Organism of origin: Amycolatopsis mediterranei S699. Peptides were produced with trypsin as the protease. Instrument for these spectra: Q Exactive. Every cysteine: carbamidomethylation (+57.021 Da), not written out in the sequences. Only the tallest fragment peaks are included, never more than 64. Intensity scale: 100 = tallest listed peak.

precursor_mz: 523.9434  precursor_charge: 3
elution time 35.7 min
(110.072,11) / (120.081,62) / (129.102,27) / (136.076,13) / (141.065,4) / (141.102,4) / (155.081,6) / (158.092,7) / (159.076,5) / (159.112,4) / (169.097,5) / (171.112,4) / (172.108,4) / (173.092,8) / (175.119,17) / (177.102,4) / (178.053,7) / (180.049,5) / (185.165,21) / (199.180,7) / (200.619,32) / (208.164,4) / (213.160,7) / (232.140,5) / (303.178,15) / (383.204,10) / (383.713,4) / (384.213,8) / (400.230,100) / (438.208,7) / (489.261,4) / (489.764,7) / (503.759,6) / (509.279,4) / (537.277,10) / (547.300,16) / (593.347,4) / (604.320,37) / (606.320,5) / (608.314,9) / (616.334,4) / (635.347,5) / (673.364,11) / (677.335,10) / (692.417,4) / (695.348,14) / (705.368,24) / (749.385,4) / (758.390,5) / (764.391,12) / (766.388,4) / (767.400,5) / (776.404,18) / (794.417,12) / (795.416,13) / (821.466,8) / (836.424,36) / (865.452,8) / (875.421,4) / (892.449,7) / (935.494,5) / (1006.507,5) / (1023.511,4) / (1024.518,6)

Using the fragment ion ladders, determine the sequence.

The precursor m/z of 523.9434 at charge 3+ translates to a neutral mass of 1568.808 Da.

The y ions, taken from the C-terminus, build up from water plus a proton (19.018):
y1 175.119: +156.101 = R
y2 232.140: +57.021 = G
y3 303.178: +71.038 = A
y4 400.230: +97.052 = P
y5 547.300: +147.070 = F
y6 604.320: +57.020 = G
y7 705.368: +101.048 = T
y8 776.404: +71.036 = A
What is left from the last y ion to MH+: 793.41 = an open gap

b fragments, read from the N-terminus, starting with one proton (1.007):
b ion 438.208: +437.201 = an open gap
b ion 537.277: +99.069 = V
b ion 608.314: +71.037 = A
b ion 695.348: +87.034 = S
b ion 794.417: +99.069 = V
b ion 865.452: +71.035 = A

From these steps alone: (437.201 Da)VASVATGFPAGR.

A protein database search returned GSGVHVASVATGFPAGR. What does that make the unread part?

Gap 437.201 -> GSGVH (437.202)
Its calculated mass is 1568.806 Da, and the precursor gives 1568.808.

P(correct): 99%
Peaks accounted for: 175.119 (y1 +R); 232.140 (y2 +G); 303.178 (y3 +A); 400.230 (y4 +P); 200.619 (y4 2+); 547.300 (y5 +F); 604.320 (y6 +G); 705.368 (y7 +T); 776.404 (y8 +A); 438.208 (b5); 537.277 (b6 +V); 608.314 (b7 +A); 695.348 (b8 +S); 794.417 (b9 +V); 865.452 (b10 +A); 158.092 (y1-NH3); 383.204 (y4-NH3); 758.390 (y8-H2O); 677.335 (b8-H2O); 509.279 (a6); 141.065 (int. AS-H2O); 141.102 (int. PA-CO); 155.081 (int. AT-H2O); 159.076 (int. AS); 169.097 (int. PA); 171.112 (int. VA); 173.092 (int. AT); 110.072 (imm H); 120.081 (imm F)